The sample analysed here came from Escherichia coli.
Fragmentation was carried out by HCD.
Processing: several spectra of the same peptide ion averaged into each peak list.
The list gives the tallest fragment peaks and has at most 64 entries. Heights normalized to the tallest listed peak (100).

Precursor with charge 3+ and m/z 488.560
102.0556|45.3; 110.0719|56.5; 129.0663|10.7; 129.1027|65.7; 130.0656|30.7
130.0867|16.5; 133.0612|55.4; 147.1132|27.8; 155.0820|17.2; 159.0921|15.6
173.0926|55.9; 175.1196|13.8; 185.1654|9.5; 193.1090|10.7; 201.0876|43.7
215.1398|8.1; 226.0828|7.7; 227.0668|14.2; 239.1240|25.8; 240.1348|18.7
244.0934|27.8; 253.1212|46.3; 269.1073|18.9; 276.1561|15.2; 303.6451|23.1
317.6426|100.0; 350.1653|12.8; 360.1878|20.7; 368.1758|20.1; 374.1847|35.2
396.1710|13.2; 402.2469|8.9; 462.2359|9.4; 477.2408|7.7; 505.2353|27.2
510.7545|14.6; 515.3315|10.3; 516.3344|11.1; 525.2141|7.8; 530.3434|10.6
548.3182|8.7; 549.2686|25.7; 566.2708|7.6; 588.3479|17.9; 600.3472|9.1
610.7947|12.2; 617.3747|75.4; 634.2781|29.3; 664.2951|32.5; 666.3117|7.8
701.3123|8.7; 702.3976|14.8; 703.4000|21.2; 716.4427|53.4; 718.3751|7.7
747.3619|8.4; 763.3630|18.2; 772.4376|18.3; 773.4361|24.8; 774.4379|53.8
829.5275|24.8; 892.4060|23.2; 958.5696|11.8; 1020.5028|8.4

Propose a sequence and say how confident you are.
  DQAEKEVDSWEK, secure, 99%

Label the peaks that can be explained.
y1 = 147.1132; y2 = 276.1561; y3 = 462.2359; y4 = 549.2686; y5 = 664.2951; y6 = 763.3630; y7 = 892.4060; y8 = 1020.5028; y8(2+) = 510.7545; y10(2+) = 610.7947; b2 = 244.0934; b6 = 701.3123; y1-H2O = 129.1027; y1-NH3 = 130.0867; y9-H2O(2+) = 566.2708; y11-NH3(2+) = 666.3117; b2-H2O = 226.0828; b2-NH3 = 227.0668; immonium E = 102.0556; immonium W = 159.0921

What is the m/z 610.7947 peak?
Peak at m/z 610.7947, assigned y10(2+): the last 10 residues (AEKEVDSWEK), charge 2+.